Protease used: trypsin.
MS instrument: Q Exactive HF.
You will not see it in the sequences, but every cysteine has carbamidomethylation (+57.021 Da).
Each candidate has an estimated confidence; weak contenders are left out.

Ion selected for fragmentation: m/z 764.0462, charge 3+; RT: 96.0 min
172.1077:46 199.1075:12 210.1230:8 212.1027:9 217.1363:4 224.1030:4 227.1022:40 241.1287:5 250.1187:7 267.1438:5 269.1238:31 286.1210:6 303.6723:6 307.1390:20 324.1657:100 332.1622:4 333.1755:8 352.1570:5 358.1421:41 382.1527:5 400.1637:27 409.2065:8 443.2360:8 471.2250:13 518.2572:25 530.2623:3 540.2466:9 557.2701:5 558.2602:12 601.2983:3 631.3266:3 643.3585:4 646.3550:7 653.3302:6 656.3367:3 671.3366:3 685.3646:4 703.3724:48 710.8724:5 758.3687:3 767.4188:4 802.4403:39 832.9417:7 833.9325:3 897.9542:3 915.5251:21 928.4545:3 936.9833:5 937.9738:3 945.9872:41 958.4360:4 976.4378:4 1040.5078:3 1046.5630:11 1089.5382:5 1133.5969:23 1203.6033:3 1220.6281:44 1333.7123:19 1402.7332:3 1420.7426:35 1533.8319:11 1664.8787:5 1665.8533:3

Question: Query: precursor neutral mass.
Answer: Neutral mass: 2289.117 Da; formula: (m/z − 1.00728) × 3.

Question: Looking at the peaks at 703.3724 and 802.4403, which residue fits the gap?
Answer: The interval measures 99.0679 and matches valine (V), residue mass 99.0684.

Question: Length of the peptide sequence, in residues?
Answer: The peptide is 23 residues long.

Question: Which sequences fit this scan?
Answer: GGPGMPEMLSLSSMIVGKGQGEK (prob. 99%)

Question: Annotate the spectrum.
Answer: 333.1755: y3, 518.2572: y5, 646.3550: y6, 703.3724: y7, 802.4403: y8, 915.5251: y9, 1046.5630: y10, 1133.5969: y11, 1220.6281: y12, 1333.7123: y13, 1420.7426: y14, 710.8724: y14²⁺, 1533.8319: y15, 767.4188: y15²⁺, 1664.8787: y16, 832.9417: y16²⁺, 945.9872: y18²⁺, 212.1027: b3, 269.1238: b4, 400.1637: b5, 685.3646: y7-H2O, 1203.6033: y12-NH3, 1402.7332: y14-H2O, 936.9833: y18-H2O²⁺, 382.1527: b5-H2O, 241.1287: a4, 758.3687: prec-NH3³⁺, 199.1075: int(PE-CO), 227.1022: int(PE), 286.1210: int(PGM), 332.1622: int(MLS), 358.1421: int(MPE), 471.2250: int(PEML), 558.2602: int(PEMLS)

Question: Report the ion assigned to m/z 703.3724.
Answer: m/z 703.3724 is labelled y7, which refers to the last 7 residues (GKGQGEK), charge 1+.

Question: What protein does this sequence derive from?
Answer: Dihydroxy-acid dehydratase (ilvD, Q8DRT7), residues 446 to 468.

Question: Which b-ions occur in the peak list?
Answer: b3, b4 and b5.

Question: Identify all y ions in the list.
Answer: y3, y5, y6, y7, y8, y9, y10, y11, y12, y13, y14, y15, y16 and y18.